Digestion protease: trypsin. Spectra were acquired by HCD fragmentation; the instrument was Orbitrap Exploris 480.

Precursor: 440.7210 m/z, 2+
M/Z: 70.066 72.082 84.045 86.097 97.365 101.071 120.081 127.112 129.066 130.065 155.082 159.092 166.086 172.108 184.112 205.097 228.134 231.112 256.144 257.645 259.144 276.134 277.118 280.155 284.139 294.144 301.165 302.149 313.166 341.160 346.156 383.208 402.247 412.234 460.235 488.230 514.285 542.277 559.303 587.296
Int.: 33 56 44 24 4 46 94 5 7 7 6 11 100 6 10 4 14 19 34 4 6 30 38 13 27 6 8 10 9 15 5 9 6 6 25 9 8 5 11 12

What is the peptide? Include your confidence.
FGPWVQF
Confidence: confident
Runners-up: none

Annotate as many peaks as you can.
70.066 -> immonium P, 72.082 -> immonium V, 84.045 -> immonium Q-NH3, 101.071 -> immonium Q, 120.081 -> immonium F, 155.082 -> int GP, 159.092 -> immonium W, 166.086 -> y1, 205.097 -> b2, 228.134 -> int VQ, 276.134 -> y2-H2O, 277.118 -> y2-NH3, 284.139 -> b3-H2O, 294.144 -> y2, 302.149 -> b3, 341.160 -> int GPW, 383.208 -> int PWV, 460.235 -> a4, 488.230 -> b4, 559.303 -> a5, 587.296 -> b5

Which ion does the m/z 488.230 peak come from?
That's b4 at m/z 488.230, in other words the first 4 residues (FGPW), charge 1+.

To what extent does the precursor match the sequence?
The calculated value is m/z 440.7212, and the resulting error is -0.5 ppm.

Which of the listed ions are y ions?
y1 and y2.